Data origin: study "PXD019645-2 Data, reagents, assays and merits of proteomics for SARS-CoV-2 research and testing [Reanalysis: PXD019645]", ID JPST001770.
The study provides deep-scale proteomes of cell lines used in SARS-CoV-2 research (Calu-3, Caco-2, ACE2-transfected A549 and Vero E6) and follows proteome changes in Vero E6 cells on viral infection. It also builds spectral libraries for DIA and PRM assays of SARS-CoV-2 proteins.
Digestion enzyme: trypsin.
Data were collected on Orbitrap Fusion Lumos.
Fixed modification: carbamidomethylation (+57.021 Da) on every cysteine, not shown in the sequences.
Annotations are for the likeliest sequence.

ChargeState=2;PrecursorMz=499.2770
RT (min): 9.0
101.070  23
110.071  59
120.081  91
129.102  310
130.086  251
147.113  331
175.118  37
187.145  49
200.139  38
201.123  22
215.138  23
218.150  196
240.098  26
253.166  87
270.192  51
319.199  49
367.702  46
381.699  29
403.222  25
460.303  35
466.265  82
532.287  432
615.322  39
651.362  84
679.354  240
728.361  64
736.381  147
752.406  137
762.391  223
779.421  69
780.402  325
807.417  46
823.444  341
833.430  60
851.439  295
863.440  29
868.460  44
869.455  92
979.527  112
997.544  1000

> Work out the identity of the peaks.
m/z 147.113: y1
m/z 218.150: y2
m/z 319.199: y3
m/z 466.265: y4
m/z 728.361: y6
m/z 270.192: b2
m/z 532.287: b4
m/z 679.354: b5
m/z 780.402: b6
m/z 851.439: b7
m/z 129.102: y1-H2O
m/z 130.086: y1-NH3
m/z 200.139: y2-H2O
m/z 201.123: y2-NH3
m/z 253.166: b2-NH3
m/z 762.391: b6-H2O
m/z 381.699: b6-H2O 2+
m/z 833.430: b7-H2O
m/z 651.362: a5
m/z 752.406: a6
m/z 823.444: a7
m/z 997.544: precursor
m/z 120.081: immonium F

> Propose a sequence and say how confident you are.
LRFDFTAK
Posterior probability: 0.99

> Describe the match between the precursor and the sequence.
That is an error of +0.2 ppm, since the calculated m/z is 499.2769.

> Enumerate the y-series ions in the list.
y1, y2, y3, y4 and y6.

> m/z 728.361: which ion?
m/z 728.361 is y6: the last 6 residues (FDFTAK), charge 1+.

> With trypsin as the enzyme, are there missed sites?
1, after R2.